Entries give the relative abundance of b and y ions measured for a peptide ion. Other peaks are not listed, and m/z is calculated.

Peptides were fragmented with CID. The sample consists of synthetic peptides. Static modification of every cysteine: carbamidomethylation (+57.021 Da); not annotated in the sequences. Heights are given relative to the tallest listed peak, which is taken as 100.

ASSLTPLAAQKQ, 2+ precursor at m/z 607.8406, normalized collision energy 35
246.108 1 b3+
275.171 16 y2+
359.193 3 b4+
378.224 2 y7++
403.230 7 y3+
428.748 3 y8++
460.240 21 b5+
474.267 15 y4+
485.290 2 y9++
528.806 14 y10++
534.806 1 b11++
545.304 19 y5+
557.293 1 b6+
572.322 3 y11++
658.388 2 y6+
670.377 9 b7+
741.414 7 b8+
755.441 100 y7+
812.451 7 b9+
856.489 32 y8+
940.510 17 b10+
969.573 3 y9+
1056.605 3 y10+
1068.605 15 b11+
1143.637 1 y11+

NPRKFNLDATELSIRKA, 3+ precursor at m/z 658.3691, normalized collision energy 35
212.103 2 b2+
218.150 4 y2+
244.171 2 y4++
322.187 3 b5++
344.229 5 y6++
368.204 7 b3+
374.251 14 y3+
379.209 7 b6++
408.751 8 y7++
459.274 13 y8++
487.335 32 y4+
493.264 52 b8++
494.793 38 y9++
496.299 9 b4+
528.783 28 b9++
552.306 16 y10++
574.367 99 y5+
579.307 24 b10++
608.848 10 y11++
643.367 15 b5+
643.828 50 b11++
687.451 100 y6+
700.370 35 b12++
739.404 18 y13++
743.886 16 b13++
757.410 17 b6+
800.428 11 b14++
803.452 13 y14++
816.494 75 y7+
870.494 19 b7+
878.479 54 b15++
881.502 10 y15++
917.541 66 y8+
942.526 24 b16++
985.521 23 b8+
988.579 43 y9+
1056.558 8 b9+
1103.605 17 y10+
1157.606 5 b10+
1216.690 2 y11+
1286.649 2 b11+
1330.733 1 y12+
1399.733 1 b12+

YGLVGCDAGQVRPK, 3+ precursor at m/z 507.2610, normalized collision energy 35
147.113 1 y1+
200.637 1 y3++
221.092 21 b2+
244.166 2 y2+
314.200 1 y5++
334.176 28 b3+
342.711 1 y6++
378.230 10 y7++
400.267 2 y3+
433.245 16 b4+
435.743 2 y8++
490.266 2 b5+
499.335 4 y4+
515.759 3 y9++
544.269 100 y10++
593.803 82 y11++
627.394 1 y5+
638.809 1 b12++
650.297 75 b6+
650.346 75 y12++
678.856 77 y13++
684.415 2 y6+
687.335 1 b13++
755.452 2 y7+
765.324 3 b7+
836.361 1 b8+
870.479 1 y8+
893.382 1 b9+
1021.441 1 b10+
1030.510 1 y9+
1087.531 1 y10+

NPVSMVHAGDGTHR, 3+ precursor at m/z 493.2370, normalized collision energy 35
156.593 1 y2++
175.119 1 y1+
207.116 1 y3++
212.103 6 b2+
235.627 3 y4++
293.141 6 y5++
311.171 10 b3+
312.178 3 y2+
321.651 1 y6++
357.170 5 y7++
383.189 5 b7++
398.203 2 b4+
413.226 1 y3+
418.708 3 b8++
425.699 12 y8++
447.219 2 b9++
470.247 5 y4+
475.234 22 y9++
504.732 1 b10++
529.244 1 b5+
533.243 1 b11++
540.754 18 y10++
584.270 100 y11++
585.274 9 y5+
628.312 1 b6+
633.804 54 y12++
642.295 6 y6+
652.296 2 b13++
682.330 8 y13++
713.333 7 y7+
765.371 1 b7+
836.408 1 b8+
850.391 1 y8+
893.430 1 b9+
949.460 1 y9+
1008.457 1 b10+
1166.526 1 b12+
1167.532 1 y11+

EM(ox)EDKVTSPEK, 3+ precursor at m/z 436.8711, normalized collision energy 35
147.113 1 y1+
187.108 2 y3++
230.624 5 y4++
276.155 1 y2+
277.085 1 b2+
281.148 12 y5++
325.129 1 b5++
330.682 4 y6++
373.208 19 y3+
394.729 8 y7++
406.128 1 b3+
425.187 100 b7++
452.243 13 y8++
460.240 35 y4+
468.703 2 b8++
516.764 32 y9++
517.229 32 b9++
521.155 1 b4+
561.288 67 y5+
581.750 2 b10++
590.282 2 y10++
649.250 2 b5+
660.356 2 y6+
748.318 1 b6+
788.451 1 y7+
936.398 1 b8+

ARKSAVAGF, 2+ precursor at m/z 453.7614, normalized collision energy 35
166.086 62 y1+
222.140 1 b4++
223.108 50 y2+
228.146 7 b2+
294.145 27 y3+
307.193 17 b6++
340.192 5 y7++
342.711 56 b7++
356.240 11 b3+
371.222 63 b8++
393.213 8 y4+
418.243 8 y8++
443.272 5 b4+
464.250 1 y5+
514.310 23 b5+
551.282 2 y6+
613.378 100 b6+
679.377 6 y7+
684.415 70 b7+
741.437 23 b8+

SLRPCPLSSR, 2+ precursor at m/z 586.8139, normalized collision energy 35
175.119 3 y1+
201.123 4 b2+
262.151 3 y2+
280.164 1 y5++
307.658 1 b5++
349.183 2 y3+
356.184 1 b6++
357.224 30 b3+
360.179 1 y6++
408.705 5 y7++
412.726 1 b7++
454.277 1 b4+
456.242 3 b8++
462.267 1 y4+
486.756 8 y8++
543.298 8 y9++
559.320 100 y5+
614.308 9 b5+
711.361 2 b6+
719.350 3 y6+
816.403 87 y7+
824.445 17 b7+
911.477 9 b8+
972.504 2 y8+
998.509 9 b9+
1085.588 1 y9+

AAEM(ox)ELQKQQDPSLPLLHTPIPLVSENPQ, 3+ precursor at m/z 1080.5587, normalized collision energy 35
358.172 9 y3+
419.159 1 b4+
459.223 1 b8++
487.215 2 y4+
523.253 3 b9++
548.202 5 b5+
574.247 22 y5+
587.282 3 b10++
644.796 3 b11++
661.286 8 b6+
666.351 3 y12++
673.315 13 y6+
693.322 2 b12++
736.838 4 b13++
779.435 4 y14++
786.399 5 y7+
789.345 17 b7+
793.380 11 b14++
827.962 19 y15++
841.906 4 b15++
883.452 100 y8+
884.504 39 y16++
898.448 7 b16++
917.440 8 b8+
954.990 11 b17++
996.536 5 y9+
1034.060 16 y19++
1045.498 10 b9+
1074.044 1 b19++
1093.589 3 y10+
1098.089 3 y20++
1122.570 2 b20++
1162.118 7 y21++
1173.557 17 b10+
1194.636 4 y11+
1227.639 8 b22++
1288.584 60 b11+
1331.695 7 y12+
1346.737 6 y24++
1377.231 11 b25++
1385.637 4 b12+
1411.258 2 y25++
1444.779 8 y13+
1472.669 4 b13+
1484.776 3 y26++
1547.300 2 b28++
1557.864 1 y14+
1584.816 2 y28++
1585.753 20 b14+
1654.916 12 y15+
1682.805 1 b15+
1768.000 1 y16+
1795.890 1 b16+
1855.032 1 y17+
1952.085 1 y18+

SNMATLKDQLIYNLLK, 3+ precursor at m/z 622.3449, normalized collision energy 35
187.144 1 y3++
202.082 16 b2+
244.166 4 y4++
260.197 4 y2+
333.123 13 b3+
373.281 3 y3+
373.697 3 b7++
382.239 9 y6++
404.160 9 b4+
431.210 7 b8++
438.781 7 y7++
487.324 54 y4+
495.240 8 b9++
505.208 5 b5+
551.782 25 b10++
560.324 8 y9++
608.324 22 b11++
650.387 59 y5+
680.914 27 y11++
689.855 8 b12++
731.437 90 y12++
746.387 12 b7+
763.471 47 y6+
766.956 100 y13++
803.419 13 b14++
832.476 100 y14++
859.961 11 b15++
861.413 10 b8+
876.555 14 y7+
889.498 2 y15++
989.472 7 b9+
1004.614 2 y8+
1102.556 6 b10+
1119.641 2 y9+
1215.640 1 b11+

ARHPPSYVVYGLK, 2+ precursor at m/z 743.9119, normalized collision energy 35
228.146 10 b2+
260.197 4 y2+
317.218 11 y3+
365.204 15 b3+
421.245 63 y7++
454.741 28 b8++
462.257 15 b4+
464.761 2 y8++
480.282 28 y4+
504.275 20 b9++
513.287 6 y9++
559.310 4 b5+
561.813 11 y10++
579.350 19 y5+
585.806 14 b10++
614.317 64 b11++
630.343 18 y11++
646.342 5 b6+
670.859 26 b12++
678.419 16 y6+
708.393 27 y12++
809.405 7 b7+
908.474 15 b8+
928.514 43 y8+
1007.542 35 b9+
1025.567 100 y9+
1122.619 36 y10+
1170.605 19 b10+
1227.627 10 b11+
1259.678 28 y11+
1340.711 23 b12+

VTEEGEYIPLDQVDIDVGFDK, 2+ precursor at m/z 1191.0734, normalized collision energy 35
459.209 1 b4+
466.230 2 y4+
516.230 1 b5+
565.298 2 y5+
568.285 1 y10++
645.273 1 b6+
680.325 7 y6+
682.341 1 y12++
730.867 1 y13++
787.409 1 y14++
793.409 2 y7+
808.336 6 b7+
868.941 1 y15++
908.436 6 y8+
921.420 24 b8+
933.462 1 y16++
961.973 1 y17++
1007.504 2 y9+
1018.473 1 b9+
1026.494 1 y18++
1091.015 1 y19++
1131.557 3 b10+
1135.563 3 y10+
1141.539 1 y20++
1246.584 1 b11+
1250.590 4 y11+
1363.674 1 y12+
1374.642 1 b12+
1460.727 100 y13+
1473.711 3 b13+
1573.811 10 y14+
1588.738 2 b14+
1701.822 4 b15+
1736.874 4 y15+
1816.849 1 b16+
1865.917 1 y16+
1915.917 3 b17+
1922.938 1 y17+
1972.939 1 b18+

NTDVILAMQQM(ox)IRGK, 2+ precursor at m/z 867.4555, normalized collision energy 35
331.125 4 b3+
360.235 3 y3+
430.193 7 b4+
473.319 6 y4+
504.260 2 y8++
543.277 6 b5+
596.320 6 y10++
620.355 6 y5+
652.862 2 y11++
656.361 3 b6+
702.397 10 y12++
727.398 9 b7+
748.413 11 y6+
759.910 2 y13++
765.892 6 b13++
794.403 9 b14++
810.434 12 y14++
858.439 100 b8+
876.472 6 y7+
986.498 4 b9+
1007.513 21 y8+
1078.550 25 y9+
1114.556 3 b10+
1191.634 18 y10+
1261.592 1 b11+
1304.718 11 y11+
1374.676 2 b12+
1403.786 1 y12+
1518.813 1 y13+
1530.777 3 b13+
1587.798 4 b14+

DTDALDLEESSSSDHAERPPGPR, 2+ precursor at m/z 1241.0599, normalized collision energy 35
403.146 1 b4+
426.246 1 y4+
516.230 1 b5+
523.299 19 y5+
609.802 1 y11++
631.257 2 b6+
653.318 1 y12++
679.400 12 y6+
696.834 1 y13++
740.350 11 y14++
744.341 2 b7+
804.872 11 y15++
808.442 1 y7+
837.342 1 b16++
869.393 2 y16++
873.384 5 b8+
879.480 2 y8+
901.864 1 b17++
925.935 93 y17++
979.914 1 b18++
983.448 7 y18++
1002.426 5 b9+
1016.538 100 y9+
1028.441 1 b19++
1039.990 1 y19++
1075.509 87 y20++
1076.967 5 b20++
1089.458 3 b10+
1105.478 1 b21++
1131.565 2 y10+
1133.023 7 y21++
1154.004 2 b22++
1176.490 1 b11+
1183.546 78 y22++
1218.597 2 y11+
1263.522 1 b12+
1305.629 1 y12+
1350.554 2 b13+
1392.661 1 y13+
1465.581 6 b14+
1479.693 2 y14+
1602.640 2 b15+
1608.736 1 y15+
1673.677 2 b16+
1737.779 1 y16+
1802.720 10 b17+
1958.821 8 b18+
1965.890 1 y18+